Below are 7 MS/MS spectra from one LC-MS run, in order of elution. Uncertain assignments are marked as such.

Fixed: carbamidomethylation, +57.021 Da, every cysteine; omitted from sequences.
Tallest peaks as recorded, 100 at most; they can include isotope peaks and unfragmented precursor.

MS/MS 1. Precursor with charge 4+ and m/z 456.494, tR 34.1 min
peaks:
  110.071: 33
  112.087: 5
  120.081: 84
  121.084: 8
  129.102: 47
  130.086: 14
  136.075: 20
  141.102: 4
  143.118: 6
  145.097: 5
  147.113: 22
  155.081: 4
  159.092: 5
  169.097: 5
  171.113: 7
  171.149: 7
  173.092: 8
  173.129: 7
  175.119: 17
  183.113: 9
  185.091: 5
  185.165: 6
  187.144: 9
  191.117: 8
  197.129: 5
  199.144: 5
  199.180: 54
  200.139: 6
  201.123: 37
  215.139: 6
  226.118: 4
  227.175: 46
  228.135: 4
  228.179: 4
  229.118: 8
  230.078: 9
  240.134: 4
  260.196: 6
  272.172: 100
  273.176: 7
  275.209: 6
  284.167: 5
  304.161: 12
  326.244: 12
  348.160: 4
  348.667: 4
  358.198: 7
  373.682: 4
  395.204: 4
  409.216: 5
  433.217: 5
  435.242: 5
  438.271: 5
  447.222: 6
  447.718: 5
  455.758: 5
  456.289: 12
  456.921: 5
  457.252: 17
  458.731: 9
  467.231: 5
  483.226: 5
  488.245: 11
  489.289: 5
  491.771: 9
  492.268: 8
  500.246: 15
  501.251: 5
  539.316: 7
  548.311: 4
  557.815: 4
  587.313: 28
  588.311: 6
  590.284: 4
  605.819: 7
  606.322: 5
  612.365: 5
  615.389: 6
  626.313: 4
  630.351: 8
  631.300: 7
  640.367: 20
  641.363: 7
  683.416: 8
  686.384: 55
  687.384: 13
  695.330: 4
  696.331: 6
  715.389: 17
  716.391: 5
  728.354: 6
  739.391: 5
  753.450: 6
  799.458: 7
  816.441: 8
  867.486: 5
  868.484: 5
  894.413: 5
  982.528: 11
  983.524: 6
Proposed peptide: NKQELDIN(deam)NITTYKK [highly likely]; NKQELDINN(deam)ITTYKK [less likely]
Elemental formula: C79H131N21O28
Explained intensity: 21%
Protein match: Calbindin (Calb1, P12658)
Species: Mus musculus
Ions assigned for the first candidate:
147.113: y_1
275.209: y_2
438.271: y_3
539.316: y_4
640.367: y_5
753.450: y_6
867.486: y_7
982.528: y_8
491.771: y_8 2+
548.311: y_9 2+
605.819: y_10 2+
500.246: b_4
728.354: b_6
129.102: y_1-H2O
130.086: y_1-NH3
226.118: b_2-NH3
483.226: b_4-NH3
136.075: Y immonium
492.268: y_8 2+ isotope
501.251: b_4 isotope
606.322: y_10 2+ isotope
868.484: y_7 isotope
983.524: y_8 isotope

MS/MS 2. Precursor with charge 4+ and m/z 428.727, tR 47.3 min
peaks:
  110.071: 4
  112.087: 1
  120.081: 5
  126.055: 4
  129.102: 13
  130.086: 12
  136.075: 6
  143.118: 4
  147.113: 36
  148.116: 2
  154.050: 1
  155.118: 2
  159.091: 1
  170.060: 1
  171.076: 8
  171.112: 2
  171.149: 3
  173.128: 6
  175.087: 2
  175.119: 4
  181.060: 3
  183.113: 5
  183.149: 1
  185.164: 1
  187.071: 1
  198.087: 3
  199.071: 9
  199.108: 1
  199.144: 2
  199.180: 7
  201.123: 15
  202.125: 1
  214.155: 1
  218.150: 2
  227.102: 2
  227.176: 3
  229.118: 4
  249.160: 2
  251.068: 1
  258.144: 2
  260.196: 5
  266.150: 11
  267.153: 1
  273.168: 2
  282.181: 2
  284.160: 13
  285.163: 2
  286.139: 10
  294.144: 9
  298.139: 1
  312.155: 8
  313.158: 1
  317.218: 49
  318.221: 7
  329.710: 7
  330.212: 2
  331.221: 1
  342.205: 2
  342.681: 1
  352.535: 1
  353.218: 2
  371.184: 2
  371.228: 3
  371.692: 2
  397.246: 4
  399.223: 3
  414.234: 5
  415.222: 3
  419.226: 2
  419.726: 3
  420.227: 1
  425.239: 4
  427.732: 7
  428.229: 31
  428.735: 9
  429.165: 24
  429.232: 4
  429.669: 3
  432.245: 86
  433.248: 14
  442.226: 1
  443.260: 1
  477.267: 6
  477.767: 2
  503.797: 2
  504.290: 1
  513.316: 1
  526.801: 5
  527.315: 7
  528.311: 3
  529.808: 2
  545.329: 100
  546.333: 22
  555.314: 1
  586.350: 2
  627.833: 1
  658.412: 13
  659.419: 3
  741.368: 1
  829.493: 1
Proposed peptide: DLGATW(ox)VVLGHSERR [about even]
Ions assigned:
175.119: y_1
331.221: y_2
342.681: y_5 2+
741.368: y_6
477.267: y_8 2+
526.801: y_9 2+
627.833: y_10 2+
229.118: b_2
286.139: b_3
201.123: a_2
258.144: a_3
110.071: H immonium
112.087: R-NH3 immonium
159.091: W immonium
202.125: a_2 isotope
477.767: y_8 2+ isotope

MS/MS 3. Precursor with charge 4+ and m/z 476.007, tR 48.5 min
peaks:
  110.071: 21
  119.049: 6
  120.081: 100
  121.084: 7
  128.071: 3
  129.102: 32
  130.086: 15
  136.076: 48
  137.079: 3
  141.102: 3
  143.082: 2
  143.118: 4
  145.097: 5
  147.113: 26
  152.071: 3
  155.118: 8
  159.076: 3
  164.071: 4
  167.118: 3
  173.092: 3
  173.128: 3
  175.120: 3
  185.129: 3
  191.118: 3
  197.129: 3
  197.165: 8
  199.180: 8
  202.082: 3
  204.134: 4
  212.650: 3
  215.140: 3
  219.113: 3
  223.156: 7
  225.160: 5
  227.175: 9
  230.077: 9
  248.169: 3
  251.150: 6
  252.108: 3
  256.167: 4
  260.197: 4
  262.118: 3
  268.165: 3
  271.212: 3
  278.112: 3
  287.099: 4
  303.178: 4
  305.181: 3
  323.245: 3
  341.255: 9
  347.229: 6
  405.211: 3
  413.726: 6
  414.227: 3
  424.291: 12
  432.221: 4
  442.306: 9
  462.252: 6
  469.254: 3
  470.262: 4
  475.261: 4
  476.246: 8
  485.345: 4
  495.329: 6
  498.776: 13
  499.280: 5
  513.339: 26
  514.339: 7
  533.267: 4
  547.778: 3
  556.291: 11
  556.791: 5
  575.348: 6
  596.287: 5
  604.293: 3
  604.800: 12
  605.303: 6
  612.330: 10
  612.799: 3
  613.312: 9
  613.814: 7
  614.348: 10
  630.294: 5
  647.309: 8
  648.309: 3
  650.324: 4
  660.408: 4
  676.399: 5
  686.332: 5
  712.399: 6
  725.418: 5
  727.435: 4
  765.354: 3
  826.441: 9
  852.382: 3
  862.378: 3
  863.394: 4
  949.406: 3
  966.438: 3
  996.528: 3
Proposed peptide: no reliable match

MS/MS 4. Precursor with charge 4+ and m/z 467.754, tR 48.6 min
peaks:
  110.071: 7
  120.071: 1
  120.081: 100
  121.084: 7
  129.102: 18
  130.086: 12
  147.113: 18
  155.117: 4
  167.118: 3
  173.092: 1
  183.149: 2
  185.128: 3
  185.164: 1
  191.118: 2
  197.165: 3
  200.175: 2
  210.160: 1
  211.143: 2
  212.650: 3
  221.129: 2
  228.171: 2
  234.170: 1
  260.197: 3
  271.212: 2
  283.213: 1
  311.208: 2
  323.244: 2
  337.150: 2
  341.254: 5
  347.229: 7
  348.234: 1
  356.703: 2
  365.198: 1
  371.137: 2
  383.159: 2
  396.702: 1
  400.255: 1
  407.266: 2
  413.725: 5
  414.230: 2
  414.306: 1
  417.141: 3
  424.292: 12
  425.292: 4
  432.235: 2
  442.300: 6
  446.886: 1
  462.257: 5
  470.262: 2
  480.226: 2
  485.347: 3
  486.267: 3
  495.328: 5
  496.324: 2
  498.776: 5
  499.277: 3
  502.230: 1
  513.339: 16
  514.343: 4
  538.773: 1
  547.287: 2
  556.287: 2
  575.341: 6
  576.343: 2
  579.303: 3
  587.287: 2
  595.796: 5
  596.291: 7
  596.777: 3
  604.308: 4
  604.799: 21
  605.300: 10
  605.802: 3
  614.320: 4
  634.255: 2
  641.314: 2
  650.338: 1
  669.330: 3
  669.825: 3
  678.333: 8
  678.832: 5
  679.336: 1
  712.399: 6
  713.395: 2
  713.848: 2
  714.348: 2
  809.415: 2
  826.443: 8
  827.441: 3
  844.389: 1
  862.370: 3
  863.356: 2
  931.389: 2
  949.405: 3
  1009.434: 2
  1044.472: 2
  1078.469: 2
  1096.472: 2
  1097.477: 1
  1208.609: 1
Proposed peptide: KVITAFN(-nh3)DGLNHLDSLK [more likely than not]
Ions assigned:
147.113: y_1
260.197: y_2
347.229: y_3
462.257: y_4
575.341: y_5
712.399: y_6
356.703: y_6 2+
826.443: y_7
413.725: y_7 2+
470.262: y_8 2+
498.776: y_9 2+
556.287: y_10 2+
604.799: y_11 2+
678.333: y_12 2+
713.848: y_13 2+
228.171: b_2
341.254: b_3
442.300: b_4
513.339: b_5
129.102: y_1-H2O
130.086: y_1-NH3
809.415: y_7-NH3
547.287: y_10-H2O 2+
595.796: y_11-H2O 2+
596.291: y_11-NH3 2+
669.330: y_12-H2O 2+
669.825: y_12-NH3 2+
210.160: b_2-H2O
211.143: b_2-NH3
323.244: b_3-H2O
424.292: b_4-H2O
212.650: b_4-H2O 2+
495.328: b_5-H2O
200.175: a_2
414.306: a_4
485.347: a_5
173.092: int. TA
383.159: int. N(-nh3)DGL
417.141: int. FN(-nh3)DG
110.071: H immonium
120.081: F immonium
121.084: F immonium isotope
348.234: y_3 isotope
414.230: y_7 2+ isotope
425.292: b_4-H2O isotope
499.277: y_9 2+ isotope
514.343: b_5 isotope
576.343: y_5 isotope
605.300: y_11 2+ isotope
605.802: y_11 2+ 2nd isotope
678.832: y_12 2+ isotope
679.336: y_12 2+ 2nd isotope
714.348: y_13 2+ isotope
827.441: y_7 isotope

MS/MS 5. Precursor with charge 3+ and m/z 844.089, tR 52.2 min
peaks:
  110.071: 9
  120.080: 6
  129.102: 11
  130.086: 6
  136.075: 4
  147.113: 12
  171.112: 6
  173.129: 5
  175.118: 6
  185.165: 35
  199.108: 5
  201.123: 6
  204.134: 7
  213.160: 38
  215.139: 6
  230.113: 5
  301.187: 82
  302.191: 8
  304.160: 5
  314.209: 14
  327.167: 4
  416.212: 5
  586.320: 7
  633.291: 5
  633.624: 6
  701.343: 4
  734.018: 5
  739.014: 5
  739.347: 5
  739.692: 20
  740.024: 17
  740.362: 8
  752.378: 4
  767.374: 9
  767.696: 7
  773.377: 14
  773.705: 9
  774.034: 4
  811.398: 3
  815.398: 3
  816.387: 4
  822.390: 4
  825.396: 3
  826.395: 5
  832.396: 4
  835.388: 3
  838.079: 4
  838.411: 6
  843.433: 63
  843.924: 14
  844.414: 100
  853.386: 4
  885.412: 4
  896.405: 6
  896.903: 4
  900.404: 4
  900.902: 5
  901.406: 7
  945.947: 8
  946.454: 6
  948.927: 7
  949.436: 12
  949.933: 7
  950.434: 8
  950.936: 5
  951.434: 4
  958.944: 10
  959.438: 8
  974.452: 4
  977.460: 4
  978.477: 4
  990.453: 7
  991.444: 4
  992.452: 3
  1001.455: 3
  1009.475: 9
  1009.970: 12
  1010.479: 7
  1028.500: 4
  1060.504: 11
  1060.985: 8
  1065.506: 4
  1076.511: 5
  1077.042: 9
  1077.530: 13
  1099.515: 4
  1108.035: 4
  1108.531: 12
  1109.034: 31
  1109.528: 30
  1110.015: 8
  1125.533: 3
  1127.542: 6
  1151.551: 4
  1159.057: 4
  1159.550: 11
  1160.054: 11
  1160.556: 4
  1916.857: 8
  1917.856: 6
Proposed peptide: VLTPTQVM(ox)NRPSSISW(ox)DGLDPGK [more likely than not]
Ions assigned:
147.113: y_1
204.134: y_2
301.187: y_3
416.212: y_4
586.320: y_6
701.343: y_7
990.453: y_9
896.405: y_16 2+
945.947: y_17 2+
1060.504: y_19 2+
1109.034: y_20 2+
739.692: y_20 3+
1159.550: y_21 2+
773.377: y_21 3+
213.160: b_2
314.209: b_3
129.102: y_1-H2O
130.086: y_1-NH3
885.412: y_8-H2O
1001.455: y_18-NH3 2+
1028.500: y_19-CH4SO 2+
185.165: a_2
838.079: prec-H2O 3+
171.112: int. GL
173.129: int. SI-CO
199.108: int. TP
201.123: int. SI
215.139: int. LT
230.113: int. TQ
327.167: int. PTQ
302.191: y_3 isotope
740.024: y_20 3+ isotope
740.362: y_20 3+ 2nd isotope
773.705: y_21 3+ isotope
774.034: y_21 3+ 2nd isotope
838.411: prec-H2O 3+ isotope
896.903: y_16 2+ isotope
946.454: y_17 2+ isotope
1109.528: y_20 2+ isotope
1160.054: y_21 2+ isotope
1160.556: y_21 2+ 2nd isotope

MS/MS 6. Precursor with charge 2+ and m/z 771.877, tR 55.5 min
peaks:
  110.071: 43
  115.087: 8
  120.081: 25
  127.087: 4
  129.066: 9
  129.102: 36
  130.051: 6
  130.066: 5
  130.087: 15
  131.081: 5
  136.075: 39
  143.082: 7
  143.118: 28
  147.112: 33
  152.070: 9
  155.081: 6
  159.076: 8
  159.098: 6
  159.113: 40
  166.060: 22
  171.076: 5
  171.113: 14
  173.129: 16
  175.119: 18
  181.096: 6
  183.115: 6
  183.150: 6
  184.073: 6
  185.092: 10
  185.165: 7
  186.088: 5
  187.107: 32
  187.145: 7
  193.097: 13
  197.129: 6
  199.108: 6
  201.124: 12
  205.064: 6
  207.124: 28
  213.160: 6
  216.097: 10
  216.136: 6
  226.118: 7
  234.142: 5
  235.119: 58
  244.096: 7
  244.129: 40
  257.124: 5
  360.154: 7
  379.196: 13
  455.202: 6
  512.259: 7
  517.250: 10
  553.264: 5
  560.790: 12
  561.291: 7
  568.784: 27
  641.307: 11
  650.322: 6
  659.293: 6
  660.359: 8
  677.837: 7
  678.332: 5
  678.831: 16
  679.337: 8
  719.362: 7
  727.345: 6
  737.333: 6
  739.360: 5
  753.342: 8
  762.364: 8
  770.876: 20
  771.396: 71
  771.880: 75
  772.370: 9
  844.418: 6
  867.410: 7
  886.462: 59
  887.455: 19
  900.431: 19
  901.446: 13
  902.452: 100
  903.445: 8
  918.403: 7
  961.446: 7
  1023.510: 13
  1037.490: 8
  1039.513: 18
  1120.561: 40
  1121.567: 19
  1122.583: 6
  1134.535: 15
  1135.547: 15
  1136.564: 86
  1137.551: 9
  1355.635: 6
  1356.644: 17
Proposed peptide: SVGYPHP(ox)EWIWR [less likely]; SVGYPHPEW(ox)IWR [less likely]; SVGYPHPEWIW(ox)R [less likely]; SVGYP(ox)HPEWIWR [less likely]
Ions assigned for the first candidate:
175.119: y_1
660.359: y_4
902.452: y_6
1039.513: y_7
1136.564: y_8
568.784: y_8 2+
650.322: y_9 2+
1356.644: y_10
678.831: y_10 2+
187.107: b_2
244.129: b_3
641.307: b_6
719.362: y_11-H2O 2+
226.118: b_3-H2O
159.113: a_2
216.136: a_3
771.880: prec 2+
455.202: int. GYPH
110.071: H immonium
136.075: Y immonium
679.337: y_10 2+ isotope

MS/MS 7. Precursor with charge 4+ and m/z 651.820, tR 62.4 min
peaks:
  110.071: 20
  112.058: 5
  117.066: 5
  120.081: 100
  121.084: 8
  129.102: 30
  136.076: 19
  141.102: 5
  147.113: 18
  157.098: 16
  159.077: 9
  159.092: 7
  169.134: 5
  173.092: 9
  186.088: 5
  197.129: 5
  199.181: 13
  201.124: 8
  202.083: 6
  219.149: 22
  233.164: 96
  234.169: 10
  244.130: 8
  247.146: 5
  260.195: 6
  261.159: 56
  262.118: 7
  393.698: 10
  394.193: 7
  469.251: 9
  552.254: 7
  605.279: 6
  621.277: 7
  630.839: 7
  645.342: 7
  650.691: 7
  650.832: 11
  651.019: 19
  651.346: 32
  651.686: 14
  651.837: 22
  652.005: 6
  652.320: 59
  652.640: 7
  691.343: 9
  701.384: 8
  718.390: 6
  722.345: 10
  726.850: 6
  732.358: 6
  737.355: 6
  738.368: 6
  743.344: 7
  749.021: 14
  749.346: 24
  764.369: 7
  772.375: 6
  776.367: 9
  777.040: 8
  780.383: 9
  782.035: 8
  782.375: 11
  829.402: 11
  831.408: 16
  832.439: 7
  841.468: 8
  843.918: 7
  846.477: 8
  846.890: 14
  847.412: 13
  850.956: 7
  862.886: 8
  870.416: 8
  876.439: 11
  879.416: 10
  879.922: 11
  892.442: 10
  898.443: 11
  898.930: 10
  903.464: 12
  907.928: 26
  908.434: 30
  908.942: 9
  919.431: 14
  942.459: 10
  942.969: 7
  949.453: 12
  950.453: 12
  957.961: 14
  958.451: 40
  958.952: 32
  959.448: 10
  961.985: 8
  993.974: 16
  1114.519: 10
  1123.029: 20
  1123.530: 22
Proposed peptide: IFVGSNATGTELRHW(ox)SDM(ox)LANPR [less likely]; IFVGSNATGTELRH(ox)WSDM(ox)LANPR [less likely]
Ions assigned for the first candidate:
919.431: y_8
764.369: y_12 2+
879.416: y_14 2+
907.928: y_15 2+
958.451: y_16 2+
993.974: y_17 2+
1123.029: y_20 2+
749.021: y_20 3+
782.035: y_21 3+
261.159: b_2
847.412: b_9
552.254: y_9-H2O 2+
621.277: y_10-NH3 2+
870.416: y_14-H2O 2+
898.930: y_15-H2O 2+
949.453: y_16-H2O 2+
1114.519: y_20-NH3 2+
829.402: b_9-H2O
233.164: a_2
129.102: int. VG-CO
157.098: int. VG
159.077: int. TG
173.092: int. AT
186.088: int. NA
202.083: int. SN
244.130: int. VGS
110.071: H immonium
120.081: F immonium
159.092: W immonium
121.084: F immonium isotope
234.169: a_2 isotope
782.375: y_21 3+ isotope
879.922: y_14 2+ isotope
908.434: y_15 2+ isotope
908.942: y_15 2+ 2nd isotope
958.952: y_16 2+ isotope
959.448: y_16 2+ 2nd isotope
1123.530: y_20 2+ isotope

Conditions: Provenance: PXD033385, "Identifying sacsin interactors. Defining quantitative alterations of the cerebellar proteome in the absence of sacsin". The study covers Homo sapiens and Mus musculus. Sample conditions: strain: C57BL/6; material: cerebellum; genotype: wild type; extract: whole tissue lysate (8 M urea); method: Orbitrap Exploris 480. The sample was digested using trypsin. Ions fragmented via HCD.